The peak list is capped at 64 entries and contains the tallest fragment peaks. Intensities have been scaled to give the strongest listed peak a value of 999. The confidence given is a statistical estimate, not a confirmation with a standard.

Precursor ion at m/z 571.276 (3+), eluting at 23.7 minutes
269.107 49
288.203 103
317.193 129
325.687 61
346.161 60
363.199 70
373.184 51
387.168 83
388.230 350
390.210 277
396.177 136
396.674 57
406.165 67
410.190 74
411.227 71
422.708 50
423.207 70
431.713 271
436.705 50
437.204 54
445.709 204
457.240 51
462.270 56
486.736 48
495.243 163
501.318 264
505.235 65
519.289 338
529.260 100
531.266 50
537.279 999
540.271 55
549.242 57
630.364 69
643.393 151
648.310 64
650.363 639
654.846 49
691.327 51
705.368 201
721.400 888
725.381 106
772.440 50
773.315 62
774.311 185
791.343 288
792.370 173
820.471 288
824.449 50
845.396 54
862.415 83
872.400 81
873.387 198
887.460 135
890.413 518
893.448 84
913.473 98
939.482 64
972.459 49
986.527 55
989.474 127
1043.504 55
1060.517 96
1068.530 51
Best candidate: MHHVWQTSWGVSTR
Probability correct: 0.90
Mods: none; Formula: C76H110N24O20S; Monoisotopic mass: 1710.8049 Da; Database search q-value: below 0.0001
Annotated peaks:
363.199	y3
462.270	y4
519.289	y5
705.368	y6
893.448	y8
269.107	b2
406.165	b3
505.235	b4
346.161	b5^2
410.190	b6^2
Probably co-isolated: QNPHGEAGVVAIFSQR/3 at m/z 570.63, with y3 390.210, y4 537.279, y5 650.363, y6 721.400, b8 791.343, y7 820.471, b9 890.413, b11 1060.517

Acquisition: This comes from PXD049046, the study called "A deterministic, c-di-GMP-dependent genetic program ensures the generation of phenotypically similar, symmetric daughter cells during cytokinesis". The biological material was derived from Myxococcus xanthus. Experimental condition: material: cells; treatment: biotin 100 µM and cephalexin 35 µg/ml; time: 4 h; medium: 1% CTT liquid medium; extract: streptavidin enrichment of biotinylated proteins, on-bead tryptic digest. The digest was prepared with trypsin. Acquired on Orbitrap Exploris 480 with HCD.